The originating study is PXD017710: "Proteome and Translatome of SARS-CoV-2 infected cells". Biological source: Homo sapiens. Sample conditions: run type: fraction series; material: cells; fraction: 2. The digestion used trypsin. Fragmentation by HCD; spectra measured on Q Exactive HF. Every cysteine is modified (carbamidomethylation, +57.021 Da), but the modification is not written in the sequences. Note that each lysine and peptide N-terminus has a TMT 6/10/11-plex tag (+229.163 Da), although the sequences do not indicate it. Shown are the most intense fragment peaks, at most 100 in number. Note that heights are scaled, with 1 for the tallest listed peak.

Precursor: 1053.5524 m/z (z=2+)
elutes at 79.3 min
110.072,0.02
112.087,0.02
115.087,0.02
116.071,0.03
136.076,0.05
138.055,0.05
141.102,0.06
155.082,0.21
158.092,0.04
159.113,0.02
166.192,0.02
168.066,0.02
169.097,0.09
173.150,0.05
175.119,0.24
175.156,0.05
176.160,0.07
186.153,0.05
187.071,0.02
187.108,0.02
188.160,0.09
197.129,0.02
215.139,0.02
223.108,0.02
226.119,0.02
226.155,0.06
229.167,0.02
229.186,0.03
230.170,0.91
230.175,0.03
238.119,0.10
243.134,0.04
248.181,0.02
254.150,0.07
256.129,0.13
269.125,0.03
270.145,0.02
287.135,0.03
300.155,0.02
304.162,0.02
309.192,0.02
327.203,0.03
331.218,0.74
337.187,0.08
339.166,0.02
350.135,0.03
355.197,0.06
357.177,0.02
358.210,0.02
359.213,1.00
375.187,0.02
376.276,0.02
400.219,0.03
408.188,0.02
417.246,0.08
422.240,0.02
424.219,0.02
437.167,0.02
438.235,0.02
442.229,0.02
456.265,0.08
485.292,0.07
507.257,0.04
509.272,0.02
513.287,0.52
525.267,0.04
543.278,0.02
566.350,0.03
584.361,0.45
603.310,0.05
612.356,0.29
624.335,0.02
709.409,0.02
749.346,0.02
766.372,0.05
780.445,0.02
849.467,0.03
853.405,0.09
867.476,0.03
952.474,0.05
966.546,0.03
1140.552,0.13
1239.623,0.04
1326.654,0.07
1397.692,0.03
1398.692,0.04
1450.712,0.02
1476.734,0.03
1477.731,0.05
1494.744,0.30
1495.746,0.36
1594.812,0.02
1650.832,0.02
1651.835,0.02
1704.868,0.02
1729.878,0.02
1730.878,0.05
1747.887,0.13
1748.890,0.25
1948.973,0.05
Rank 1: EPGVPASVSTVSYGELER 0.99
Calculated monoisotopic mass: 2105.0844 Da; Matched intensity: 86%; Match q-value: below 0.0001; Protein's organism: Homo sapiens; Observed mass: 2105.090 Da; Residues whose order the peaks leave open: S9-T10, G14-E15
What each peak is: 112.087 immonium R-17; 136.076 immonium Y; 141.102 int. PA-28; 155.082 int. PG; 158.092 y1-17; 159.113 int. SV-28; 169.097 int. PA; 175.119 y1; 187.071 int. GE; 187.108 int. SV; 197.129 int. VP; 215.139 int. EL-28; 230.170 whole tag; 238.119 int. PAS-18; 243.134 int. EL; 254.150 int. PGV; 256.129 int. PAS; 287.135 y2-17; 300.155 int. GEL; 304.162 y2; 331.218 a1; 350.135 int. YGE; 355.197 int. VPAS; 359.213 b1; 375.187 int. SVST; 400.219 y3-17; 417.246 y3; 422.240 int. PGVPA; 437.167 int. SYGE; 442.229 int. PASVS; 456.265 b2; 485.292 a3; 509.272 int. PGVPAS; 513.287 b3; 543.278 int. PASVST; 584.361 a4; 603.310 y5; 612.356 b4; 709.409 b5; 749.346 y6-17; 766.372 y6; 780.445 b6; 849.467 b7-18; 853.405 y7; 867.476 b7; 952.474 y8; 966.546 b8; 1140.552 y10; 1239.623 y11; 1326.654 y12; 1397.692 y13; 1398.692 y13 13C; 1476.734 y14-18; 1477.731 y14-18 13C; 1494.744 y14; 1495.746 y14 13C; 1650.832 y16; 1651.835 y16 13C; 1729.878 y17-18; 1730.878 y17-18 13C; 1747.887 y17; 1748.890 y17 13C